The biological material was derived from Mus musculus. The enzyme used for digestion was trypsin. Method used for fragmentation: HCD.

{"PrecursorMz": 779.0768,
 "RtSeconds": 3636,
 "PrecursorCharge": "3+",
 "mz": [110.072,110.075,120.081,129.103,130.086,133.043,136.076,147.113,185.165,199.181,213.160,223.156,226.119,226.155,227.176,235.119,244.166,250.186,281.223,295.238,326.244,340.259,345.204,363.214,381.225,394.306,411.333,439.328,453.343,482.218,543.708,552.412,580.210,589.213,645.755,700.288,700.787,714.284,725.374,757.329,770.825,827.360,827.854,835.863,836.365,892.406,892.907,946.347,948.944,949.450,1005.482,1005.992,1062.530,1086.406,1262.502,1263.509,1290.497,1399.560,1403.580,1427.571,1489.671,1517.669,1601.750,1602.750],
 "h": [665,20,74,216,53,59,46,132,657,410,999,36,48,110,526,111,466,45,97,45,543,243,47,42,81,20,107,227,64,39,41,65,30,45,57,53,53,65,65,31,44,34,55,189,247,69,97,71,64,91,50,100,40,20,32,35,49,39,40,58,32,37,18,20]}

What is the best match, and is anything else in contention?
VLILIIPQC[Carbamidomethyl]REC[Carbamidomethyl]DAC[Carbamidomethyl]LHPK
How sure: confident

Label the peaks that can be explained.
147.11 → y1 +K
244.17 → y2 +P
381.23 → y3 +H
725.37 → y6 +AC[Carbamidomethyl]L
835.86 → y13^2+
892.41 → y14^2+ +I
948.94 → y15^2+ +I
1005.48 → y16^2+ +L
213.16 → b2 +VL
326.24 → b3 +I
439.33 → b4 +L
552.41 → b5 +I
129.10 → y1-H2O
130.09 → y1-NH3
226.16 → y2-H2O
363.21 → y3-H2O
185.17 → a2
411.33 → a4
199.18 → int LI-CO
226.12 → int PQ
227.18 → int LI
235.12 → int HP
340.26 → int LIL
453.34 → int LILI
482.22 → int AC[Carbamidomethyl]LH
110.07 → immonium H
133.04 → immonium C(cam)
836.37 → y13^2+ isotope
892.91 → y14^2+ isotope
949.45 → y15^2+ isotope
1005.99 → y16^2+ isotope

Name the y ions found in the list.
y1, y2, y3, y6, y13, y14, y15 and y16.